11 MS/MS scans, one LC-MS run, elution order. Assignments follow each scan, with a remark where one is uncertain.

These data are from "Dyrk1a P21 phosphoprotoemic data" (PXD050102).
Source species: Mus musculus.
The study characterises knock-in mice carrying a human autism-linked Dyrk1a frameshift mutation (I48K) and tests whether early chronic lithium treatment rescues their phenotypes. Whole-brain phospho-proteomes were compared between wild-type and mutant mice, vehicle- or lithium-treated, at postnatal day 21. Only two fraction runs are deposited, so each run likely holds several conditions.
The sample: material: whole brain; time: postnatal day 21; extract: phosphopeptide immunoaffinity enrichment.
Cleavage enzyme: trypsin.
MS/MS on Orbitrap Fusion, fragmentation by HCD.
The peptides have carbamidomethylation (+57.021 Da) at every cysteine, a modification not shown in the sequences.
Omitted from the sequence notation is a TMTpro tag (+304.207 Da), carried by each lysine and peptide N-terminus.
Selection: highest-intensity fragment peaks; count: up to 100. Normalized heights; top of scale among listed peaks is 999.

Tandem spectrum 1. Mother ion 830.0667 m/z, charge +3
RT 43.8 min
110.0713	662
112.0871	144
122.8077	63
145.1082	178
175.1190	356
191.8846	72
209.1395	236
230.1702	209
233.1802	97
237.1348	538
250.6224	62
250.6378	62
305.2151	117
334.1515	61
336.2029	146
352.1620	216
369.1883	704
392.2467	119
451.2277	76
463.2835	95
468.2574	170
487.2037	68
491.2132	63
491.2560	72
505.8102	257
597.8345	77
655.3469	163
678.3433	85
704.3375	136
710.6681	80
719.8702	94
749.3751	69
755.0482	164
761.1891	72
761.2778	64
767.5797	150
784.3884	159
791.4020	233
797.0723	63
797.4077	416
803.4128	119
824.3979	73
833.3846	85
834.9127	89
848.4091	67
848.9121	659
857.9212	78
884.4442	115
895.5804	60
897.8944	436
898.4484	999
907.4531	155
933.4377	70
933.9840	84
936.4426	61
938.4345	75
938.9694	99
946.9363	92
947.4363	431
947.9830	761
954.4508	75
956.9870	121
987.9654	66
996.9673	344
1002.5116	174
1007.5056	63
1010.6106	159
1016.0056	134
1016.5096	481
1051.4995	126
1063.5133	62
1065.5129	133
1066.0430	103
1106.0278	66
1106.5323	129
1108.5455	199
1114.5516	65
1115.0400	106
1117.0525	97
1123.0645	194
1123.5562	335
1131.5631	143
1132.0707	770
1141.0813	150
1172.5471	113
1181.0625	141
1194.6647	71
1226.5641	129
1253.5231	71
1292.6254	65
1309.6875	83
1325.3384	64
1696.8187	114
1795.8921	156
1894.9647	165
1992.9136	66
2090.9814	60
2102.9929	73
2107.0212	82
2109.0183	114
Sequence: WDFTGAFYFVGTVVS[Phospho]TIGH (doubtful); or WDFTGAFYFVGTVVST[Phospho]IGH (doubtful)
The peaks do not settle the modification site.
Interpreted peaks (first sequence):
110.07  immonium H
305.22  cleaved tag
797.41  prec-H3PO4³⁺
824.40  prec-NH3³⁺
1292.63  b8
1696.82  b12
1795.89  b13
1894.96  b14

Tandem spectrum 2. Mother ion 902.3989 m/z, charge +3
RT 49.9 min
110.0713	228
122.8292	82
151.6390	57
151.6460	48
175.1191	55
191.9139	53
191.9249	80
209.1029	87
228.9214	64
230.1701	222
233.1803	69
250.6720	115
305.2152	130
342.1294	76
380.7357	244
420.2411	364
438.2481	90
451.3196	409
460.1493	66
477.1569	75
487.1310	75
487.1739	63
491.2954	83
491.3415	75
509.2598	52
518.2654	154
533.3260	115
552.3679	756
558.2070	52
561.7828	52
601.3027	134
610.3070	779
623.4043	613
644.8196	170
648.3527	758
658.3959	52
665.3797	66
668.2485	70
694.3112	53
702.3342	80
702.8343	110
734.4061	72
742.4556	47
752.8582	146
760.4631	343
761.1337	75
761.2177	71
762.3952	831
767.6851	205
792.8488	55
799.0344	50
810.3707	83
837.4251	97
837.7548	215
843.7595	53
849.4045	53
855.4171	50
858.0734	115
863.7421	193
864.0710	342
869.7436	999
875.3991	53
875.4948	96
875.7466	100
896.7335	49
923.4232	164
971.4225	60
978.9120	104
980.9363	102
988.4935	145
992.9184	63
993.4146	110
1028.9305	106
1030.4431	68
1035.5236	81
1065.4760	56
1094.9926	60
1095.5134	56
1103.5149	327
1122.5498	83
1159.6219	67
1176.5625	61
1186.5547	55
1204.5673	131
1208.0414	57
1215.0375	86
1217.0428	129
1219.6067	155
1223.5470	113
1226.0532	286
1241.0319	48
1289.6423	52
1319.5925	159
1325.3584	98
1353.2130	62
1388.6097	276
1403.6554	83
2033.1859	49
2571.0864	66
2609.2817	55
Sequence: DLDNPEDTDS[Phospho]PSCDHATK (confident)
Mods: phosphorylation on S10 | Bond coverage: 16 of 17 | Protein: FERM and PDZ domain-containing protein 4 (Frmpd4, A2AFR3) | Protein positions: 1160-1177 | Protein's organism: Mus musculus
Interpreted peaks:
110.07  immonium H
209.10  internal HA
305.22  cleaved tag
342.13  internal PED
380.74  y4²⁺
420.24  b1
438.25  y5²⁺
451.32  y1
460.15  internal PSCD
509.26  y6-H2O²⁺
518.27  y6²⁺
533.33  b2
552.37  y2
558.21  internal PEDTD
561.78  y7²⁺
601.30  y8-H2O²⁺
610.31  y8²⁺
623.40  y3
644.82  y9-H3PO4²⁺
648.35  b3
668.25  internal PSCDHA
702.33  y10-H3PO4²⁺
702.83  y10-H3PO4²⁺ iso1
734.41  a4
742.46  y4-H2O
752.86  y11-H3PO4²⁺
760.46  y4
762.40  b4
810.37  y12-H3PO4²⁺
869.74  prec-H3PO4³⁺
875.49  y5
896.73  prec-NH3³⁺
923.42  y14-H3PO4²⁺
988.49  b6
992.92  b15-H3PO4²⁺
993.41  b15-H3PO4²⁺ iso1
1035.52  y6
1103.51  b7
1122.55  y7
1186.55  b8-H2O
1204.57  b8
1219.61  y8
1319.59  b9
1388.61  b10-H3PO4
1403.66  y10-H3PO4

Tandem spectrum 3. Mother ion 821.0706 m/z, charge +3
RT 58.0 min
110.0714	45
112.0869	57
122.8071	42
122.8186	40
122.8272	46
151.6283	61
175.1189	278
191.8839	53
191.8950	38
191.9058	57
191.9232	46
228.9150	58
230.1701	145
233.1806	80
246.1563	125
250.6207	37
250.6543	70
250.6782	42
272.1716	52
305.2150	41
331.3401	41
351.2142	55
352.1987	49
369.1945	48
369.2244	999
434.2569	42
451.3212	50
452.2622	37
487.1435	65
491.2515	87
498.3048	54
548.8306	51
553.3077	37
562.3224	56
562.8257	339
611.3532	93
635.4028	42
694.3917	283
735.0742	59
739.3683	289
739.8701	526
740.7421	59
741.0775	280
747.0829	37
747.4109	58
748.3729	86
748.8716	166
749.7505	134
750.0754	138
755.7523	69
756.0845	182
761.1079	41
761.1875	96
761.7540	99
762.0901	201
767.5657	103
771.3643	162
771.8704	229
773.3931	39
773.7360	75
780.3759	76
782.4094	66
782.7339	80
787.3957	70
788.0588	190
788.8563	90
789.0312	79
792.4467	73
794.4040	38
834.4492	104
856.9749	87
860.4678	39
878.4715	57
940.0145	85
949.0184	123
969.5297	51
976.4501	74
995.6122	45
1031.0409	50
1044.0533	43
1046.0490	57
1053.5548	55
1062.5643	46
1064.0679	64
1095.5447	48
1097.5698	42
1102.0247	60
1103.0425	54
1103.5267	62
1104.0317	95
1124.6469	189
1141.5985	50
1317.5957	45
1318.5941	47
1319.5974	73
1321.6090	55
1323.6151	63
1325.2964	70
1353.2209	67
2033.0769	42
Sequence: EKEEPPS[Phospho]PVETT[Phospho]PPR (fairly confident); or EKEEPPS[Phospho]PVET[Phospho]TPPR (doubtful)
The peaks do not settle the modification site.
Mods: phosphorylation on S7 and phosphorylation on T12 | Bond coverage: 8 of 14 | Protein: Lysine-specific demethylase PHF2 (Phf2, Q9WTU0) | Protein positions: 468-482 | Protein's organism: Mus musculus
Interpreted peaks (first sequence):
112.09  immonium R-NH3
175.12  y1
272.17  y2
305.22  cleaved tag
351.21  y3-H2O
352.20  y3-NH3
369.22  y3
434.26  b1
452.26  y4-H3PO4
498.30  b3²⁺
553.31  y5-H3PO4
562.83  b4²⁺
611.35  b5²⁺
694.39  b7-H3PO4²⁺
792.45  b9-H3PO4²⁺
856.97  b10-H3PO4²⁺
878.47  y8-H3PO4
976.45  y8
1124.65  b4

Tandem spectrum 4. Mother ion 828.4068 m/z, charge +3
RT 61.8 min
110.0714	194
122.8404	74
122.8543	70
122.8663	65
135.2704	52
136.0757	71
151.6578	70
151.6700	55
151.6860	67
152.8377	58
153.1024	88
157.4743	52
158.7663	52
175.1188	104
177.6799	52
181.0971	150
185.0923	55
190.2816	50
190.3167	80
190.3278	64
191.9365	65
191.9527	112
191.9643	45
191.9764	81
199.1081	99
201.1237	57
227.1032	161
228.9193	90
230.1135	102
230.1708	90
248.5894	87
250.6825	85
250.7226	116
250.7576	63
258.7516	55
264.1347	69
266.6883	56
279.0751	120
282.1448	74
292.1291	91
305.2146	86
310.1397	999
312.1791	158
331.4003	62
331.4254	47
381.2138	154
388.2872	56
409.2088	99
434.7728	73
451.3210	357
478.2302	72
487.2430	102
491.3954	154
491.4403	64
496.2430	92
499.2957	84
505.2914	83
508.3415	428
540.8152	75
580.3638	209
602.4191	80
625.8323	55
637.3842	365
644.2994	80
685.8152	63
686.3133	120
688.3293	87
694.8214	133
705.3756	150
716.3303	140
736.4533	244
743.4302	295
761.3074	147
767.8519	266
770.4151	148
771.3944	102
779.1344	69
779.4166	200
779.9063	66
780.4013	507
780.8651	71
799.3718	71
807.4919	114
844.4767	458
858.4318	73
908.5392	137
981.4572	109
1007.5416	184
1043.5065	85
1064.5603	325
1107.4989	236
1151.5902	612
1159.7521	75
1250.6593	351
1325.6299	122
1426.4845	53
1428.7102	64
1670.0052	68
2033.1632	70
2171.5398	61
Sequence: EAAEM[Oxidation]EGS[Phospho]PTTATAVEGK (fairly confident)
Mods: oxidation on M5 and phosphorylation on S8 | Bond coverage: 10 of 17
Interpreted peaks:
305.21  cleaved tag
451.32  y1
505.29  b2
508.34  y2
540.82  y8²⁺
637.38  y3
705.38  b4
736.45  y4
807.49  y5
908.54  y6
981.46  b6
1107.50  b8-H3PO4

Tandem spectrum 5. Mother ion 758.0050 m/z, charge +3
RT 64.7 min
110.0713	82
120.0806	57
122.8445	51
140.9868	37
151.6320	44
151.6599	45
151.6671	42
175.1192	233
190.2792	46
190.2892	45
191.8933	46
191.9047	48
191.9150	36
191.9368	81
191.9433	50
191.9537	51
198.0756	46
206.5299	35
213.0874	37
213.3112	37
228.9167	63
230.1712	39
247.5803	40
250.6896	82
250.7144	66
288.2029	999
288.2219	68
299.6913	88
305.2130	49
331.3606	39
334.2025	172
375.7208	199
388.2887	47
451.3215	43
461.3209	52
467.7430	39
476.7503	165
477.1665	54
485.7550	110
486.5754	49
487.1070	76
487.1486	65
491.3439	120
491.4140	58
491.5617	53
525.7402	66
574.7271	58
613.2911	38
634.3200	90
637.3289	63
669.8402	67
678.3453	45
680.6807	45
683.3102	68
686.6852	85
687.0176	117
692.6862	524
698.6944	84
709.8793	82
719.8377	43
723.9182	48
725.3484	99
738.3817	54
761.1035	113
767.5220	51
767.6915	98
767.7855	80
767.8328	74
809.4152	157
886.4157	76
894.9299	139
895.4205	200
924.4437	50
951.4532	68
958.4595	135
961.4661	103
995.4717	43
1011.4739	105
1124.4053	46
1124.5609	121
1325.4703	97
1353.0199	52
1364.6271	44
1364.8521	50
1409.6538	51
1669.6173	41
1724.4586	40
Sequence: RHS[Phospho]TS[Phospho]DLSDATFSDIR (leaning); or RHS[Phospho]T[Phospho]SDLSDATFSDIR (doubtful)
The peaks do not settle the modification site.
Protein: Rho GTPase-activating protein 23 (Arhgap23, Q69ZH9) | Protein positions: 671-686 | Protein's organism: Mus musculus
Interpreted peaks (first sequence):
110.07  immonium H
120.08  immonium F
175.12  y1
288.20  y2
299.69  b2²⁺
305.21  cleaved tag
334.20  b3-H3PO4²⁺
461.32  b1
525.74  b6-H3PO4²⁺
574.73  b6²⁺
637.33  y5
683.31  b9-H3PO4²⁺
725.35  prec-H3PO4³⁺
738.38  y6
809.42  y7
924.44  y8
1011.47  y9
1124.56  y10
1409.65  y13-H3PO4

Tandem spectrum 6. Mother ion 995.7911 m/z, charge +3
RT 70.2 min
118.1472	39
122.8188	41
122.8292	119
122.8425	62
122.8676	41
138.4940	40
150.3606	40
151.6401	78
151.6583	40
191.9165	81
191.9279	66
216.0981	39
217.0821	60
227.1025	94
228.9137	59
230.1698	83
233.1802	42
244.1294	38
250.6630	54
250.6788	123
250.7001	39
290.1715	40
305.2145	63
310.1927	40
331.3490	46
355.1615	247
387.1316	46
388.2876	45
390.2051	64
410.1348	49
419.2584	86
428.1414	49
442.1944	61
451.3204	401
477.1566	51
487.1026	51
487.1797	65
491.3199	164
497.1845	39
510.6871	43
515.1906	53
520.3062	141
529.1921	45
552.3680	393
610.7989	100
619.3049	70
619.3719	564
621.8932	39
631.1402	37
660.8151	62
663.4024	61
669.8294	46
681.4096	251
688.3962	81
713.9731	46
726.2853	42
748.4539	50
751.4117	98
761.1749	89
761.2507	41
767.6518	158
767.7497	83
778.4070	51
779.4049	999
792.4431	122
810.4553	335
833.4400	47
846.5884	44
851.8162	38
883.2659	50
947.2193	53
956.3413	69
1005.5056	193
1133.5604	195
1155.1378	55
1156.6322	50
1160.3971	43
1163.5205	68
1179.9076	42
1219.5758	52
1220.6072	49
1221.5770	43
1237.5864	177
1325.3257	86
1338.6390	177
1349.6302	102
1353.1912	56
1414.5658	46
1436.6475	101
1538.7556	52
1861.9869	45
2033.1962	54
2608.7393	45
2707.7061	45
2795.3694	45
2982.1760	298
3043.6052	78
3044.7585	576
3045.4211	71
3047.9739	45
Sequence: NTVCPEQSESLTGDS[Phospho]GEEETK (confident)
Mods: phosphorylation on S15 | Bond coverage: 13 of 20
Interpreted peaks:
216.10  internal QS
217.08  internal SE
227.10  internal PE
305.21  cleaved tag
355.16  internal PEQ
387.13  internal CPE
419.26  b1
442.19  internal PEQS
451.32  y1
515.19  internal CPEQ
520.31  b2
552.37  y2
619.30  y9-H3PO4²⁺
619.37  b3
663.40  y3-H2O
669.83  y10-H3PO4²⁺
681.41  y3
751.41  a4
779.40  b4
792.44  y4-H2O
810.46  y4
1005.51  b6
1133.56  b7
1163.52  y7
1220.61  b8
1237.59  y9-H3PO4
1338.64  y10-H3PO4
1349.63  b9
1538.76  y12-H3PO4

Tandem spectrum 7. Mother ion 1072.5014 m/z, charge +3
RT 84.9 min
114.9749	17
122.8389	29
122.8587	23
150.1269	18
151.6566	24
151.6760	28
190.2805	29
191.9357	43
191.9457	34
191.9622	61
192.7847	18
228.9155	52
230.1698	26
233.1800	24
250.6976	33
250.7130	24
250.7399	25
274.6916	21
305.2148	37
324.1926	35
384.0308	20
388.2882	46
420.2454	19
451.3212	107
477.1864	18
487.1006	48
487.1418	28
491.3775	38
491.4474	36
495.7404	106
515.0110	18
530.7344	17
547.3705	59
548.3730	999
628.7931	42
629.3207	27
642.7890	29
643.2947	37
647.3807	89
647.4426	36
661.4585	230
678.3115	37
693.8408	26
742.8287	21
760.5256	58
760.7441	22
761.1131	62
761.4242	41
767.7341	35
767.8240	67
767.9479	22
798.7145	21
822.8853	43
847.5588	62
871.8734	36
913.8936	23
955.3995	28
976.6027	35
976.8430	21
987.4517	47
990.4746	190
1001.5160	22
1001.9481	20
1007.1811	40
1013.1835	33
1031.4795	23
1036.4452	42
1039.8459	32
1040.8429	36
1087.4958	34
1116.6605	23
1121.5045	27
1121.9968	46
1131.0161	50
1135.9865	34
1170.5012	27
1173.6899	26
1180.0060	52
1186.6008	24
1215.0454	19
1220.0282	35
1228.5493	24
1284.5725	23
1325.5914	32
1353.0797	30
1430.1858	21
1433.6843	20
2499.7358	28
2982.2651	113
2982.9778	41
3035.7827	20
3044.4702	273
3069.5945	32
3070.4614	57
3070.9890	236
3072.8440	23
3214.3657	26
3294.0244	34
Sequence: RADNCS[Phospho]PVAEEETTGS[Phospho]AESVLPK (fairly confident); or RADNCS[Phospho]PVAEEETT[Phospho]GSAESVLPK (doubtful)
The peaks do not settle the modification site.
Mods: phosphorylation on S6 and phosphorylation on S16 | Bond coverage: 12 of 22 | Protein: Protein TANC1 (Tanc1, Q0VGY8) | Protein positions: 262-284 | Protein's organism: Mus musculus
Interpreted peaks (first sequence):
274.69  y2²⁺
305.21  cleaved tag
324.19  b3²⁺
451.32  y1
495.74  b6-H3PO4²⁺
548.37  y2
629.32  b9-H3PO4²⁺
642.79  b8²⁺
643.29  b8²⁺ iso1
647.38  b3
661.46  y3
678.31  b9²⁺
693.84  b10-H3PO4²⁺
742.83  b10²⁺
760.53  y4
761.42  b4
822.89  b12-H3PO4²⁺
847.56  y5
871.87  b12²⁺
976.60  y6
990.47  b6-H3PO4
1039.85  prec-H3PO4³⁺
1116.66  y8-H3PO4
1135.99  b18-H3PO4²⁺
1173.69  y9-H3PO4
1186.60  b8-H3PO4
1284.57  b8

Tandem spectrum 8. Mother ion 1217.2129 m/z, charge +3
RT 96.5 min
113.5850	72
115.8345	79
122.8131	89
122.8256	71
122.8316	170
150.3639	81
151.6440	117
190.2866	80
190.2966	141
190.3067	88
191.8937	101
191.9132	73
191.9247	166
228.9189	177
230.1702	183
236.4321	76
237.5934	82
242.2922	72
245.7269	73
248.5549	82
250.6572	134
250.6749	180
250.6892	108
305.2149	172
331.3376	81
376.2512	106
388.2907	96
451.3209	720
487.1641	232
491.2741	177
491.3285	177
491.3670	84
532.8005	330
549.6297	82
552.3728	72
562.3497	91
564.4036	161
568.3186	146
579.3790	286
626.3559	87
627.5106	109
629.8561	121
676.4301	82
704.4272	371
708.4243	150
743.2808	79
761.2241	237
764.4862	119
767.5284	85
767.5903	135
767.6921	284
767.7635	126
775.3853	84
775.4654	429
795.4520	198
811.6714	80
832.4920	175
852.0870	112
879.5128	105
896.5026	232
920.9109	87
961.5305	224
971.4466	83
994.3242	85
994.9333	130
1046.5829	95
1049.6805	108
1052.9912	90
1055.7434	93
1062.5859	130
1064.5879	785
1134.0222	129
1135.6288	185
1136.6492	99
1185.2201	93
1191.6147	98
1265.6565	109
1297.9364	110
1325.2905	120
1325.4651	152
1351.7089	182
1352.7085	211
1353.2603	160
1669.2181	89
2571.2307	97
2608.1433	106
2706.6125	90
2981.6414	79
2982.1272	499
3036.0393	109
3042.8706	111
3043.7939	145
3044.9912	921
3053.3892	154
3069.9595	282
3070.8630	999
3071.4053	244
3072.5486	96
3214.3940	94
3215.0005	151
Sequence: ATNLAGETES[Phospho]VS[Phospho]DCADNVSEAPATSEQK (fairly confident)
Mods: phosphorylation on S10 and phosphorylation on S12 | Bond coverage: 15 of 27 | Protein: Lipopolysaccharide-responsive and beige-like anchor protein (Lrba, Q9ESE1) | Protein positions: 1210-1237 | Protein's organism: Mus musculus
Interpreted peaks:
305.21  cleaved tag
376.25  b1
451.32  y1
532.80  y7²⁺
562.35  y2-NH3
568.32  y8²⁺
579.38  y2
676.43  a4
704.43  b4
708.42  y3
775.47  b5
795.45  y4
832.49  b6
896.50  y5
961.53  b7
1046.58  y7-H2O
1062.59  b8
1064.59  y7
1135.63  y8
1191.61  b9
1351.71  y10
1352.71  y10 iso1

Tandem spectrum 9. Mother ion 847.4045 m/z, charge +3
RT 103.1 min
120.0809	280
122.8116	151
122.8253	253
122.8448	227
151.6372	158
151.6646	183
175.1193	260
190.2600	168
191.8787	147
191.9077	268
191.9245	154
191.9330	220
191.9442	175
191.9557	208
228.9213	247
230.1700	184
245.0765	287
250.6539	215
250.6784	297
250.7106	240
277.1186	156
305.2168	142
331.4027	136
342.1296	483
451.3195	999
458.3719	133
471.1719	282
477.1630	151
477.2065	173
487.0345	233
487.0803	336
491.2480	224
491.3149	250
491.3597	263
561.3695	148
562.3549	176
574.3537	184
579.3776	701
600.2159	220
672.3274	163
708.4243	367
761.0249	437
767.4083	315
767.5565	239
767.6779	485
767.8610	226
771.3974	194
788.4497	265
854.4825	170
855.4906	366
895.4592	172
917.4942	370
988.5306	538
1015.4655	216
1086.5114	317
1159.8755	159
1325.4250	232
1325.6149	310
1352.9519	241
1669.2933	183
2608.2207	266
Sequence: SS[Phospho]LVDEAPEDEEFEQK (leaning); or S[Phospho]SLVDEAPEDEEFEQK (doubtful)
The peaks do not settle the modification site.
Protein: Pericentriolar material 1 protein (Pcm1, Q9R0L6) | Protein positions: 644-659 | Protein's organism: Mus musculus
Interpreted peaks (first sequence):
120.08  immonium F
305.22  cleaved tag
342.13  internal PED
451.32  y1
471.17  internal PEDE
561.37  y2-H2O
562.35  y2-NH3
574.35  b3-H3PO4
579.38  y2
600.22  internal PEDEE
672.33  b3
708.42  y3
771.40  b4
788.45  b5-H3PO4
855.49  y4
917.49  b6-H3PO4
988.53  b7-H3PO4
1015.47  b6
1086.51  b7

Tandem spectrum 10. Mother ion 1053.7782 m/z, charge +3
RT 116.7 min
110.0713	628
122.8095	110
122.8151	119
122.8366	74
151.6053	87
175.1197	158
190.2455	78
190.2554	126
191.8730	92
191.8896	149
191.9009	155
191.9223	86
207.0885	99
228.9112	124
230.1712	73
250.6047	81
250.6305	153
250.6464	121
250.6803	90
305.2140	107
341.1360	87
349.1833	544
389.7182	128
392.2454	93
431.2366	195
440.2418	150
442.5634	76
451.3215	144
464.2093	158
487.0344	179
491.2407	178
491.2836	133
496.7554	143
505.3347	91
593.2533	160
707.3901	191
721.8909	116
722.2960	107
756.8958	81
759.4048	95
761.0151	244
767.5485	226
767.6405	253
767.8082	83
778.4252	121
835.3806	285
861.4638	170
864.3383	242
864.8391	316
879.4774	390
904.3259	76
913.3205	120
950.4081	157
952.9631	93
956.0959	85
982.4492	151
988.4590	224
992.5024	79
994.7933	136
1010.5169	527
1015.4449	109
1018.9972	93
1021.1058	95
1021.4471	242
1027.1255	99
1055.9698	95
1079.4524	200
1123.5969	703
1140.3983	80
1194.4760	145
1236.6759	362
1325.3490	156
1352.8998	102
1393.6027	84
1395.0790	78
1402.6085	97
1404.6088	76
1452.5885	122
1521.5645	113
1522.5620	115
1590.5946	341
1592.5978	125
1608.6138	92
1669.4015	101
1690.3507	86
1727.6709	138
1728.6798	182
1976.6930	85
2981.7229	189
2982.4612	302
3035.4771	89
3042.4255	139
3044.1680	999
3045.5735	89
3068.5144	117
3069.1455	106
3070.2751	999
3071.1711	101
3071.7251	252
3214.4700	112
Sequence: SLSDATMLIHS[Phospho]S[Phospho]EEDEDLEEDSSR (confident)
Mods: phosphorylation on S11 and phosphorylation on S12 | Bond coverage: 17 of 23 | Protein: Tyrosine-protein phosphatase non-receptor type (Ptpn21, G5E8J4) | Protein positions: 700-723 | Protein's organism: Mus musculus
Interpreted peaks:
110.07  immonium H
175.12  y1
305.21  cleaved tag
349.18  y3
392.25  b1
464.21  y4
505.33  b2
593.25  y5
707.39  b4
721.89  b11-H3PO4²⁺
722.30  y6
778.43  b5
835.38  y7
861.46  b6-H2O
879.48  b6
913.32  y15-H3PO4²⁺
950.41  y8
992.50  b7-H2O
1010.52  b7
1021.11  prec-H3PO4³⁺
1021.45  prec-H3PO4³⁺ iso1
1079.45  y9
1123.60  b8
1194.48  y10
1236.68  b9
1521.56  y13-H3PO4
1522.56  y13-H3PO4 iso1

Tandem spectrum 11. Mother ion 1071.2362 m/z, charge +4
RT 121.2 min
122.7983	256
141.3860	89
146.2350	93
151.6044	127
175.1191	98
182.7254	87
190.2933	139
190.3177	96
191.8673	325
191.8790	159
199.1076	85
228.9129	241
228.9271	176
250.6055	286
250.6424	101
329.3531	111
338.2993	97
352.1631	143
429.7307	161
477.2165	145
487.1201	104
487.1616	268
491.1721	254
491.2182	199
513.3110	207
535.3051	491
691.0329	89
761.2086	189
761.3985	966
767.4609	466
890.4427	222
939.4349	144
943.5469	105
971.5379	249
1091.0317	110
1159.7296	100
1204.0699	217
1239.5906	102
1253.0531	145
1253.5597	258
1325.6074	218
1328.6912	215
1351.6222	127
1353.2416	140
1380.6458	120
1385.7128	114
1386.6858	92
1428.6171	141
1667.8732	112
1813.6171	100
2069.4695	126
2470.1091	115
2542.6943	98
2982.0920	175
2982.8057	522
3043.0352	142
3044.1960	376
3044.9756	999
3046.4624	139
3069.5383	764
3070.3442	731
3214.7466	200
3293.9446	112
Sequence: ETPEPLVEEGPQS[Phospho]PEGESQPWLTDDADQRS[Phospho]PLQR (leaning); or ETPEPLVEEGPQS[Phospho]PEGESQPWLT[Phospho]DDADQRSPLQR (doubtful)
The peaks do not settle the modification site.
Protein: Capping protein-inhibiting regulator of actin dynamics (Cracd, Q5PR69) | Protein positions: 481-514 | Protein's organism: Mus musculus
Interpreted peaks (first sequence):
175.12  y1
513.31  y4
535.31  b2
761.40  b4
890.44  y15-H3PO4²⁺
939.43  y15²⁺
943.55  a6
971.54  b6
1204.07  y21-H3PO4²⁺
1253.05  y21²⁺
1253.56  y21²⁺ iso1
1328.69  b9
1385.71  b10